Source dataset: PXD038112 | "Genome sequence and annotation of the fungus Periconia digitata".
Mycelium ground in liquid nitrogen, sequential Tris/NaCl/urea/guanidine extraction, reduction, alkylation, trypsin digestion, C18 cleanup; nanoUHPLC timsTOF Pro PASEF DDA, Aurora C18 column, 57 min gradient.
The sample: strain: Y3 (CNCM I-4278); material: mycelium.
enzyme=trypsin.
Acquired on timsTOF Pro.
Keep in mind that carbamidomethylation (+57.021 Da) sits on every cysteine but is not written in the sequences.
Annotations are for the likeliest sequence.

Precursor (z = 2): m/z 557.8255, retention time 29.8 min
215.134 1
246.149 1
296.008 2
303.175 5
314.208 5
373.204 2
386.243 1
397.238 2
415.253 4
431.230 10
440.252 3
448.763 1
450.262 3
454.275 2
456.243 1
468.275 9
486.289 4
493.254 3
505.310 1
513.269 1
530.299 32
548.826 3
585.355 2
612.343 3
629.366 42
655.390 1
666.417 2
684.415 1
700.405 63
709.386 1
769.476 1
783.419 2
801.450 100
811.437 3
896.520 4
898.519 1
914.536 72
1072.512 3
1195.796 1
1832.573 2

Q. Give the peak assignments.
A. 303.175 y3+; 314.208 b3+; 397.238 b4-H2O+; 415.253 b4+; 431.230 y4+; 448.763 y9-H2O++; 468.275 b5-H2O+; 486.289 b5+; 505.310 y10-H2O++; 513.269 y5-NH3+; 530.299 y5+; 548.826 precursor-H2O++; 585.355 b6+; 612.343 y6-NH3+; 629.366 y6+; 666.417 b7-H2O+; 684.415 b7+; 700.405 y7+; 801.450 y8+; 896.520 y9-H2O+; 914.536 y9+

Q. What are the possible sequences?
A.
  SILTAVVQGAR: confident

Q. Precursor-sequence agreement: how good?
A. Calculated m/z 557.8326 implies an error of -12.7 ppm.

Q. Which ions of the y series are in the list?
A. y3, y4, y5, y6, y7, y8 and y9.

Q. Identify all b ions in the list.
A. b3, b4, b5, b6 and b7.

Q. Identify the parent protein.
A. Importin-95 (PDIGIT_LOCUS9614, A0A9W4UHX7), residues 174 to 184.